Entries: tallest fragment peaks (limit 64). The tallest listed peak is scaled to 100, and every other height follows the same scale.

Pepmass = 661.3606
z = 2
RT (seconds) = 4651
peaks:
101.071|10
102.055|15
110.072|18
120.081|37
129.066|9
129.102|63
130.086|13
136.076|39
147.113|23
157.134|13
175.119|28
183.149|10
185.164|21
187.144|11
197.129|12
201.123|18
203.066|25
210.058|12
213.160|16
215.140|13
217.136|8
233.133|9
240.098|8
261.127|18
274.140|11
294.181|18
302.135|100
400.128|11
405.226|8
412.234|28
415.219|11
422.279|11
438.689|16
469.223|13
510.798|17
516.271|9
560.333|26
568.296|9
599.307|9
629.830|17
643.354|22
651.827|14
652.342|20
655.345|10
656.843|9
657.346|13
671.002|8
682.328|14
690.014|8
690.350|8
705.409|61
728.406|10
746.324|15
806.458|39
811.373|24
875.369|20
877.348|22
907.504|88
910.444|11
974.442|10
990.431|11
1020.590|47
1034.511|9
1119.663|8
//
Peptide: SDVLTTPWKFK - 99%
Modifications: none
Monoisotopic mass: 1320.7078 Da
Bond coverage: 8 of 10
Protein match: Tyrosine-protein kinase JAK1 (JAK1, P23458)
Location: 683-693
Measured neutral mass: 1320.707 Da
Labelled peaks:
b3	302.135
y7	907.504
y1-18	129.102
y5	705.409
y8	1020.590
y6	806.458
imm F	120.081
int(PWK)	412.234
y9^2	560.333
b2	203.066
y1	147.113
int(VL-28)	185.164
y2	294.181
y8^2	510.798
int(VL)	213.160
y1-17	130.086
int(LT)	215.140
int(LT-18)	197.129
a3	274.140
y3	422.279
b4	415.219
int(LT-28)	187.144
b5	516.271
b6-18	599.307
y9	1119.663

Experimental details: organism=Homo sapiens. Sample details: material: cultured breast cancer cells. Peptides were produced with trypsin as the protease. Dissociation method: HCD.